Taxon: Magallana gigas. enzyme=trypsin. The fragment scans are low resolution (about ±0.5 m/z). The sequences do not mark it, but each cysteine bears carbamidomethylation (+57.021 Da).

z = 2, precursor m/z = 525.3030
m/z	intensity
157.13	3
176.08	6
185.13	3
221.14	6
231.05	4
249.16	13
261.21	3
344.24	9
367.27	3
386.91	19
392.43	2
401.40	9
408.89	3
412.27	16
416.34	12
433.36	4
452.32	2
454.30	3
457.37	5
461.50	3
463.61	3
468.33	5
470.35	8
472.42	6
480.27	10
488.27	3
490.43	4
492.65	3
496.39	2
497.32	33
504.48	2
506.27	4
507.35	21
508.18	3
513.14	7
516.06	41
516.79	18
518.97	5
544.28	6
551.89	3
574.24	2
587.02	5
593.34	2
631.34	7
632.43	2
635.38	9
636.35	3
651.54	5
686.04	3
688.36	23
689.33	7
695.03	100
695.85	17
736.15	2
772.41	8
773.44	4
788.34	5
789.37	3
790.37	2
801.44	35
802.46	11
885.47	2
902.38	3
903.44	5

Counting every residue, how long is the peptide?
10 residues.

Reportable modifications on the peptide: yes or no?
No modification to report.

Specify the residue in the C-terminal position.
Lysine [K].

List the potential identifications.
FTLGSGQVIK, 0.99

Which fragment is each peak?
a(2) 221.14
b(2)-H2O 231.05
b(2) 249.16
b(3)-H2O 344.24
y(8)++ 401.40
y(4)-NH3 470.35
b(5)-H2O 488.27
b(5) 506.27
p-H2O++ 516.06
y(5) 544.28
y(6) 631.34
y(6) 13C 632.43
y(7) 688.36
y(7) 13C 689.33
b(8)-H2O 772.41
y(8) 801.44
y(8) 13C 802.46
b(9) 903.44